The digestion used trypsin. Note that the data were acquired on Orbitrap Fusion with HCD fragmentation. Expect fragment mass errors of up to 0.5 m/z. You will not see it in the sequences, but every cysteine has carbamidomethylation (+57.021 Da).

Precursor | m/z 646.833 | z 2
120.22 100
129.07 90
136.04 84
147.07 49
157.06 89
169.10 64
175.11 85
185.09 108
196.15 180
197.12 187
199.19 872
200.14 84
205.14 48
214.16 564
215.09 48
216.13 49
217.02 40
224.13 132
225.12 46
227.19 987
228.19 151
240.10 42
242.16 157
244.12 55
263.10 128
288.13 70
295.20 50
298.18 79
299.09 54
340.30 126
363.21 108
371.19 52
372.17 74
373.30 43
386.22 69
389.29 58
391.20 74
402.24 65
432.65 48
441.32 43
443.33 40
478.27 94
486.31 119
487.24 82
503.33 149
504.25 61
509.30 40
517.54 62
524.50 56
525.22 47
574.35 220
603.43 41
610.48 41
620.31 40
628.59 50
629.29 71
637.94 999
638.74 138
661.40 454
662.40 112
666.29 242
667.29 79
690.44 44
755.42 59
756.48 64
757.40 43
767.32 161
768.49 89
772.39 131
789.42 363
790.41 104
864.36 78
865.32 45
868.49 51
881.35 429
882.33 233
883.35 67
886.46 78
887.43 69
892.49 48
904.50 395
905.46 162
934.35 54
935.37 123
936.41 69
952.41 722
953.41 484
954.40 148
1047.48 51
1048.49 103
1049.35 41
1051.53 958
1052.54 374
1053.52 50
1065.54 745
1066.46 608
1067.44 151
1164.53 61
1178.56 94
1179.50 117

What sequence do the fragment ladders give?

From precursor m/z 646.833 and charge 2+, the neutral mass comes to 1291.651 Da.

y series from the C-terminal end, starting value H2O + H+ (19.018):
y1 175.11: +156.09 = R
y2 288.13: +113.02 = L/I
y3 402.24: +114.11 = N
y4 503.33: +101.09 = T
y5 574.35: +71.02 = A
y6 661.40: +87.05 = S
y7 789.42: +128.02 = K/Q
y8 904.50: +115.08 = D
y9 1051.53: +147.03 = F
y10 1164.53: +113.00 = L/I
Spacing between the final y ion and MH+: 128.13 = K/Q

Starting from a proton (1.007), the b series reads from the N-terminus:
b2 242.16: +241.15 = a gap, perhaps K/Q + L/I
b3 389.29: +147.13 = F
b4 504.25: +114.96 = D
b(n) 790.41: +286.16 = an unresolved gap

matched_peptide = QIFDQSATNLR; calculated_mass = 1291.652 Da. The ladders do not distinguish L from I or K from Q.

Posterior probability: 99%
Identified fragments: 637.94 -> p-H2O++, 1051.53 -> y9, 214.16 -> a2, 661.40 -> y6, 904.50 -> y8, 1052.54 -> y9 iso1, 789.42 -> y7, 574.35 -> y5, 905.46 -> y8 iso1, 242.16 -> b2, 503.33 -> y4, 224.13 -> b2-H2O, 772.39 -> b7-H2O or y7-NH3, 486.31 -> y4-NH3 or b4-H2O, 662.40 -> y6 iso1, 790.41 -> b7, 120.22 -> F immonium, 157.06 -> y1-H2O, 175.11 -> y1, 886.46 -> y8-H2O, 372.17 -> b3-NH3, 288.13 -> y2, 402.24 -> y3, 504.25 -> b4, 1164.53 -> y10, 389.29 -> b3, 371.19 -> b3-H2O